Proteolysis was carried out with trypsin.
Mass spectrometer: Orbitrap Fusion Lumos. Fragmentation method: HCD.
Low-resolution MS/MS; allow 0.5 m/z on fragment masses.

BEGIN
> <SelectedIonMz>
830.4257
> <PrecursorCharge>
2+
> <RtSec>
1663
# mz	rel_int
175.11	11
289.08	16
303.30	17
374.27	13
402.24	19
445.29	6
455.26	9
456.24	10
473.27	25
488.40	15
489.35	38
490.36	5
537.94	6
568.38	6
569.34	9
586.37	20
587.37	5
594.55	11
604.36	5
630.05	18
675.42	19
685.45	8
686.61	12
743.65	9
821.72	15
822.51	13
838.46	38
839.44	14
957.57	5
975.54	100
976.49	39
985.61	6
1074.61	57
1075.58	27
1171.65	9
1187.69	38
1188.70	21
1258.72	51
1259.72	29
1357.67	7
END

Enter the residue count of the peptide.
Length: 15 residues.

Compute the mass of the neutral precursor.
Neutral mass: 1658.837 Da; formula: (m/z − 1.00728) × 2.

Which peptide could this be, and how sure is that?
SSNIALVHYADGEKR, high, 99%

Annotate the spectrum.
303.30 = y2+, 489.35 = y4+, 604.36 = y5+, 675.42 = y6+, 838.46 = y7+, 975.54 = y8+, 488.40 = y8++, 1074.61 = y9+, 537.94 = y9++, 1187.69 = y10+, 594.55 = y10++, 1258.72 = y11+, 630.05 = y11++, 686.61 = y12++, 289.08 = b3+, 402.24 = b4+, 473.27 = b5+, 586.37 = b6+, 685.45 = b7+, 985.61 = b9+, 1171.65 = b11+, 1357.67 = b13+, 455.26 = b5-H2O+, 456.24 = b5-NH3+, 568.38 = b6-H2O+, 569.34 = b6-NH3+, 374.27 = a4+, 445.29 = a5+, 175.11 = b2+ or y1+, 743.65 = y13++ or b14++, 821.72 = prec-H2O++, 490.36 = y4+ iso1, 839.44 = y7+ iso1, 976.49 = y8+ iso1, 1075.58 = y9+ iso1, 1188.70 = y10+ iso1, 1259.72 = y11+ iso1